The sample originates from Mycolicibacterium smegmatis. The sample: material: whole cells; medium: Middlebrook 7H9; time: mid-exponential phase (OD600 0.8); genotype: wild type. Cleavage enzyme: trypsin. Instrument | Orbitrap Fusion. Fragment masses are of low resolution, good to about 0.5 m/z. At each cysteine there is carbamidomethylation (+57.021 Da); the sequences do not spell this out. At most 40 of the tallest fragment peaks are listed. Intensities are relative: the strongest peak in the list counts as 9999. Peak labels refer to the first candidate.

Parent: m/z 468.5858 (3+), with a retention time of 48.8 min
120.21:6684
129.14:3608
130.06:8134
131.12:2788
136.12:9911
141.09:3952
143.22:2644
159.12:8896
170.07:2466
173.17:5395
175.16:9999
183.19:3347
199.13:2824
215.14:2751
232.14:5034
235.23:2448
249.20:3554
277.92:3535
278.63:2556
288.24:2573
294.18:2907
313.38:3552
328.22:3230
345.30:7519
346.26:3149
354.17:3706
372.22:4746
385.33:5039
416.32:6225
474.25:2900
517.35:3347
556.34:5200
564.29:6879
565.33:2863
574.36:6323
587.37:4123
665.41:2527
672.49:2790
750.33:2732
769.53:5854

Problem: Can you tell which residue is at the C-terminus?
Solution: The residue is arginine (R).

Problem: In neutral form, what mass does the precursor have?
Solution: 1402.736 Da, calculated as (m/z − 1.00728) × 3.

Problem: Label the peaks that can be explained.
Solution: y1 175.16; y3 345.30; b5-H2O 564.29; imm F 120.21; y6 574.36; y4 416.32; b3 372.22; b3-H2O 354.17; y5 517.35; b5-H2O 13C 565.33; y2 288.24; y6-H2O++ 278.63; b6-H2O 665.41; b2 or b4++ 235.23

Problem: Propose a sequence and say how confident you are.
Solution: FSHPLTFGTAGLR
Confidence: near certain
Also possible: none

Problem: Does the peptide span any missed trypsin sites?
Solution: No.

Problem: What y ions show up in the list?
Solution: y1, y2, y3, y4, y5 and y6.

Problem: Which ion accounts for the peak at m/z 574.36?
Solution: m/z 574.36 is assigned as y6, that is, the last 6 residues (GTAGLR), charge 1+.

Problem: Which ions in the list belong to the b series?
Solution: b3.